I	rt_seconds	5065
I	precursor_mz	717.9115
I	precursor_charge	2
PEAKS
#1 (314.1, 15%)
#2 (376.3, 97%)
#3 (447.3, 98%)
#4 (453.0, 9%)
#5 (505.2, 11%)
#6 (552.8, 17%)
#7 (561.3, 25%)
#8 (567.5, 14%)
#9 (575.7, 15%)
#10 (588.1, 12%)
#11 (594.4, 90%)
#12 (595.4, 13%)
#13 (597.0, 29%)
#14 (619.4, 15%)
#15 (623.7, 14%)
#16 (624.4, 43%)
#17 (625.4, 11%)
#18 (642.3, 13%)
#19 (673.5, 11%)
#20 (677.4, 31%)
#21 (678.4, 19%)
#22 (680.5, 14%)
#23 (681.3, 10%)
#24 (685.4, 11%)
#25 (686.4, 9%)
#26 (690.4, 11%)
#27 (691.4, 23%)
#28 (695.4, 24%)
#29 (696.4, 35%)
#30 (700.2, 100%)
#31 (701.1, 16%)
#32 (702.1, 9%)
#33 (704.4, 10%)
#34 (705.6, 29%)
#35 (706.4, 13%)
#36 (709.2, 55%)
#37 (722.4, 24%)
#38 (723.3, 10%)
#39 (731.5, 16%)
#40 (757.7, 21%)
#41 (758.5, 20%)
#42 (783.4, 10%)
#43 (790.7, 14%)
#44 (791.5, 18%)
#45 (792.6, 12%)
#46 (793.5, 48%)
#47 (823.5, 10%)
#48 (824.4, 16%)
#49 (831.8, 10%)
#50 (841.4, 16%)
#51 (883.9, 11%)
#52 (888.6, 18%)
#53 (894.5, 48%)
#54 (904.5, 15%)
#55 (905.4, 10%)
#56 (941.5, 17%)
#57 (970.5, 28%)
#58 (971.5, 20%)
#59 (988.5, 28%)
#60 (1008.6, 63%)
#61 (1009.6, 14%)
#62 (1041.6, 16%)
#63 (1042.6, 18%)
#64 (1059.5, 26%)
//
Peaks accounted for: 376.3 y1 +K[TMT6plex], 447.3 y2 +A, 594.4 y3 +F, 722.4 y4 +Q, 793.5 y5 +A, 894.5 y6 +T, 1008.6 y7 +N, 561.3 y8++ +L, 597.0 y9++ +A, 314.1 b3 +ELA, 642.3 b6 +LNT, 841.4 b8 +AQ, 988.5 b9 +F, 1059.5 b10 +A, 704.4 y4-H2O, 624.4 b6-H2O, 695.4 b7-H2O, 696.4 b7-NH3, 823.5 b8-H2O, 824.4 b8-NH3, 970.5 b9-H2O, 1041.6 b10-H2O, 709.2 precursor-H2O++, 595.4 y3 isotope, 625.4 b6-H2O isotope, 723.3 y4 isotope, 1009.6 y7 isotope
Peptide call: ELALNTAQFAK[TMT6plex] (near certain)
Calculated mass: 1433.8081 Da
Cleavages seen: 9 of 10
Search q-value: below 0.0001
From protein: Sorting nexin-1 (SNX1, Q13596)
Protein positions: 339-349
Measured neutral mass: 1433.808 Da

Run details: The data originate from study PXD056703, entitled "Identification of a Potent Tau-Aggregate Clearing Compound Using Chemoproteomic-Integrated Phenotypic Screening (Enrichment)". The sample was sourced from Homo sapiens. Sample conditions: strain: SH-SY5Y; material: cell lysate; extract: streptavidin enrichment of probe-labelled proteins. Digestion of the proteins employed trypsin. Spectra were acquired by CID fragmentation; the instrument was Orbitrap Fusion Lumos. Fragment tolerance: 0.5 m/z.